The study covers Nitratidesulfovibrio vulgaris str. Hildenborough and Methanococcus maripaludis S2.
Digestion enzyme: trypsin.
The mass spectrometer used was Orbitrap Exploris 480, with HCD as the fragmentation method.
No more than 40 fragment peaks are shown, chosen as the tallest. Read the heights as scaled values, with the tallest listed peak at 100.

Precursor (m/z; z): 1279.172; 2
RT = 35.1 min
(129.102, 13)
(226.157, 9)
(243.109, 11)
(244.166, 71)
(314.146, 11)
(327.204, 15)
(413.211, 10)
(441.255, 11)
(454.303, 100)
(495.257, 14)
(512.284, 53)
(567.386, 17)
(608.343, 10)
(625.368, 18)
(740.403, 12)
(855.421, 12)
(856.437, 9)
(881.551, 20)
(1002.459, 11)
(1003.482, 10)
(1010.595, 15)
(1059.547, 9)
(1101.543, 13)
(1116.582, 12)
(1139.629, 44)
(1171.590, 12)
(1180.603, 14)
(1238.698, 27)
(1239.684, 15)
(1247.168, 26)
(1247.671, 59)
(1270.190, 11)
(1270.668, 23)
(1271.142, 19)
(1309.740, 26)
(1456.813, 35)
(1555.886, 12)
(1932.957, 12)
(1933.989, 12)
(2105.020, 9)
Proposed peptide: VVQNAIDDM[+15.9949]VFAVEEGKEIPLPK (99%)
Molecular formula: C114H185N27O37S
Calculated monoisotopic mass: 2556.3145 Da
Cleavages seen: 15 of 22
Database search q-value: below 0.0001
Protein match: F420-dependent methylenetetrahydromethanopterin dehydrogenase (mtd, Q6M099)
Position in protein: 152-174
Precursor neutral mass: 2556.329 Da
Fragment matches:
244.166	y2
454.303	y4
567.386	y5
881.551	y8
1010.595	y9
1139.629	y10
1238.698	y11
1309.740	y12
1456.813	y13
1555.886	y14
1932.957	y17
327.204	b3
512.284	b5
625.368	b6
740.403	b7
855.421	b8
1002.459	b9
1101.543	b10
129.102	y1-H2O
226.157	y2-H2O
1171.590	y21-NH3++
495.257	b5-NH3
608.343	b6-NH3
1247.168	prec-CH4SO++
1270.668	prec-NH3++
243.109	internal-QN
314.146	internal-QNA
1247.671	prec-CH4SO++ isotope